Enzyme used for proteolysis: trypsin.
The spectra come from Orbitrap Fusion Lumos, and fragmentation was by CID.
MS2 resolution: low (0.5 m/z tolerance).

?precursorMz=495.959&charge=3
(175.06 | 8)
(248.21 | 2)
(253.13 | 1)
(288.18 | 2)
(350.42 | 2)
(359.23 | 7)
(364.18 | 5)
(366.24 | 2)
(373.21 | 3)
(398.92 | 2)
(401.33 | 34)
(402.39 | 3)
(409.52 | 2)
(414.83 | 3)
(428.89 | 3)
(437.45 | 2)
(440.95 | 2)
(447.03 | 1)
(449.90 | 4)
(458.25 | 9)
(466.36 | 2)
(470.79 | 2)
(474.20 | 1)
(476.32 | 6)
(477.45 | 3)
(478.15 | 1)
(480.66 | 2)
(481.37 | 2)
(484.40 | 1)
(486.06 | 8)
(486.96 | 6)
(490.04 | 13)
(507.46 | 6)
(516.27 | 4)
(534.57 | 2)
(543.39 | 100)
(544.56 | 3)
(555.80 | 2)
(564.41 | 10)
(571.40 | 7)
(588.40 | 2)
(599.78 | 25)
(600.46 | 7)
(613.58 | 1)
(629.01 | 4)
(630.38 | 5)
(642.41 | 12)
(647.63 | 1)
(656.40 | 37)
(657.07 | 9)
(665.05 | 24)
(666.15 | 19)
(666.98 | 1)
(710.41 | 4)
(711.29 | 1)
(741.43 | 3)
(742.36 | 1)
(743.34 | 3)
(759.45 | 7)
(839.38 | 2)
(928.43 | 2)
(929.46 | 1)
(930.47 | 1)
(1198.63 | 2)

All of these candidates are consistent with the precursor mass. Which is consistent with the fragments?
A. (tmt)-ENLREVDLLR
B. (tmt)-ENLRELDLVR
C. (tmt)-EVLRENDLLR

The answer is C. Looking at matched b and y ions, we get 14 for A, 7 for B and 17 for C.

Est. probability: 99%
Interpreted peaks: 175.06 -> y1, 288.18 -> y2, 359.23 -> b1, 364.18 -> b4 2+, 401.33 -> y3, 402.39 -> y3 iso1, 428.89 -> b5 2+, 458.25 -> b2 or y7 2+, 486.06 -> b6 2+, 490.04 -> p-H2O 3+, 516.27 -> y4, 543.39 -> a3 or b7 2+, 564.41 -> y9 2+, 571.40 -> b3, 599.78 -> b8 2+, 630.38 -> y5, 656.40 -> b9 2+, 710.41 -> b4-NH3, 711.29 -> b4-NH3 iso1, 741.43 -> y6-H2O, 742.36 -> y6-H2O iso1, 759.45 -> y6, 1198.63 -> b8